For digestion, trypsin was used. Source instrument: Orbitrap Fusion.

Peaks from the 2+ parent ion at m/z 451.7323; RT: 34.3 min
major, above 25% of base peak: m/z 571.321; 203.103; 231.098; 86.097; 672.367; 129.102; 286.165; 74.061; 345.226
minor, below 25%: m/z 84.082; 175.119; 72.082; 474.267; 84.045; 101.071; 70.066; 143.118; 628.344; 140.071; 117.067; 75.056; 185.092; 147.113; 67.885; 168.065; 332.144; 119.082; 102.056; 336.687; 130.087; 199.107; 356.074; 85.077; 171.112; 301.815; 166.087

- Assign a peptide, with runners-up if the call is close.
  TETPEGLR
Estimated confidence: 99%

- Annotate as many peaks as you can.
  - 175.119: y1
- 345.226: y3
- 474.267: y4
- 571.321: y5
- 286.165: y5^2
- 672.367: y6
- 336.687: y6^2
- 231.098: b2
- 332.144: b3
- 74.061: a1
- 203.103: a2
- 143.118: int GL-CO
- 171.112: int GL
- 199.107: int TP
- 70.066: immonium P
- 84.045: immonium E-H2O
- 86.097: immonium L/I
- 102.056: immonium E

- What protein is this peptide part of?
  Ysc84 actin-binding domain-containing protein (CHLRE_12g541550v5, A0A2K3D6V3), residues 203 to 210.

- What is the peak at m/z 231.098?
  m/z 231.098 is due to b2, that is, the first 2 residues (TE), charge 1+.

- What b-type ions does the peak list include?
  b2 and b3.

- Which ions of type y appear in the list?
  y1, y3, y4, y5 and y6.